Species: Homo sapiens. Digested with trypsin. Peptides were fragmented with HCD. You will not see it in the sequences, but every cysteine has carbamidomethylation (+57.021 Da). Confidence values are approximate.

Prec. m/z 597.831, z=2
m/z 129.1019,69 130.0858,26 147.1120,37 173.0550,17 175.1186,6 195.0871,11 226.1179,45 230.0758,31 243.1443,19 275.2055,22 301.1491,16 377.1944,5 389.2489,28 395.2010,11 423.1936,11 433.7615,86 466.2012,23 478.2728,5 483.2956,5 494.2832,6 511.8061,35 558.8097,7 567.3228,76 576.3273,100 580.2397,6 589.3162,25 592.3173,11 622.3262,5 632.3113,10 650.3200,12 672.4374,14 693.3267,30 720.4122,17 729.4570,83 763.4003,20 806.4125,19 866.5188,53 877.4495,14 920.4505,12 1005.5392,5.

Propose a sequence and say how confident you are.
#1 [Carbamyl]-EGVHGGLINKK	confident

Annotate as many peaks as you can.
y(1)-H2O+ (129.1019), y(1)-NH3+ (130.0858), y(1)+ (147.1120), b(1)+ (173.0550), internal HG (195.0871), b(2)+ (230.0758), internal NK (243.1443), y(2)+ (275.2055), a(3)+ (301.1491), y(3)+ (389.2489), y(8)++ (433.7615), b(4)+ (466.2012), y(9)++ (483.2956), y(10)++ (511.8061), b(6)+ (580.2397), precursor-NH3++ (589.3162), y(6)+ (672.4374), b(7)+ (693.3267), y(7)+ (729.4570), b(8)+ (806.4125), y(8)+ (866.5188), b(9)+ (920.4505)